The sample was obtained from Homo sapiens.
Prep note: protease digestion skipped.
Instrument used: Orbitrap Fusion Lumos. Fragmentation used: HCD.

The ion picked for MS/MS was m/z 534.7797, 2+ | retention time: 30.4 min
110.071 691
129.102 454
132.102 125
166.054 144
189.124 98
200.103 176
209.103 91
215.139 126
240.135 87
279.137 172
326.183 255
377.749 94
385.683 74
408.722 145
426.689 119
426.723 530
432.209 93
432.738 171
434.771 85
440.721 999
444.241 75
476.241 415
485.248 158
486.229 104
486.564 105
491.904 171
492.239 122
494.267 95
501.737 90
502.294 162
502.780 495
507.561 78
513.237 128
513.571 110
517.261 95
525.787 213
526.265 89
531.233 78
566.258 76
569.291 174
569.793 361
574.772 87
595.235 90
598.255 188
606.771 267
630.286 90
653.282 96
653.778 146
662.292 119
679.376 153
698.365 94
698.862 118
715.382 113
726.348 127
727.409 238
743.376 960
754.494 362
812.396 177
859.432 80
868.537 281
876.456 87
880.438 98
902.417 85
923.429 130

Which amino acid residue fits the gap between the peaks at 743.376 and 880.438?
Gap: 137.062 | Match: histidine (H) | Residue mass: 137.059

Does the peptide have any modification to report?
Yes, specifically oxidation on M3.

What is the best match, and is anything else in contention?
{"KQM(ox)EPLHAV": "confident"}

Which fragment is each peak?
440.721: b7 2+; 743.376: b6; 110.071: Imm-H; 502.780: prec-CH4SO 2+; 476.241: b8 2+; 326.183: y3; 812.396: y7; 679.376: b6-CH4SO; 923.429: y8-NH3; 726.348: b6-NH3; 715.382: a6; 880.438: b7; 189.124: y2; 432.209: b7-NH3 2+; 630.286: b5; 526.265: prec-NH3 2+; 240.135: b2-NH3; 876.456: y8-CH4SO

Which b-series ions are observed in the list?
b5, b6, b7 and b8.

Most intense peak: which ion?
That peak, m/z 440.721, is b7 2+: the first 7 residues (KQMEPLH), charge 2+.

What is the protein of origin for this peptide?
Na(+)/citrate cotransporter (SLC13A5, Q86YT5), residues 435 to 443.

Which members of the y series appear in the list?
y2, y3 and y7.